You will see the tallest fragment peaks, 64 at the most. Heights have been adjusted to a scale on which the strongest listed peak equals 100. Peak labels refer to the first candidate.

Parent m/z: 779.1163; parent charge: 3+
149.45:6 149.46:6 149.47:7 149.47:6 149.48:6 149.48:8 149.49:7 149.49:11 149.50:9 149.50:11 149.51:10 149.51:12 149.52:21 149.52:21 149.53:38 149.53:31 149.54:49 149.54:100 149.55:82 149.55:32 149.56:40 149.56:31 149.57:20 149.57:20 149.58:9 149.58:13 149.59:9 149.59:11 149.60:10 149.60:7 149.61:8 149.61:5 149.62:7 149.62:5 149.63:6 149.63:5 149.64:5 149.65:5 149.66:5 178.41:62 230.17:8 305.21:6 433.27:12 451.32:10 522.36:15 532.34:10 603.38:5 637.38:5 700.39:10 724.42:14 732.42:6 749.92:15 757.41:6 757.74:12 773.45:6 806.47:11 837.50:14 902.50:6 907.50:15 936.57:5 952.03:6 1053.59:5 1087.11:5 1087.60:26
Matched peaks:
451.32	y1
522.36	y2
637.38	y3
724.42	y4
837.50	y5
936.57	y6
907.50	b13^2
305.21	tag ion
Suggested sequence: FK[TMTpro]QISQAYEVLSDAK[TMTpro] (fair)

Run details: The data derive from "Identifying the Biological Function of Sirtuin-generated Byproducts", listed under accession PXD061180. Sample from Homo sapiens. Experimental condition: strain: HCT116; material: cell lysate; extract: soluble fraction after 48-58 °C heat gradient; multiplexed treatments: water control, O-acetyl-ADP-ribose, ADP-ribose, nicotinamide, NAD, AMP (1 mM each). Digestion protease: trypsin. Mass spectrometer: Orbitrap Fusion Lumos. Fragmentation method: HCD.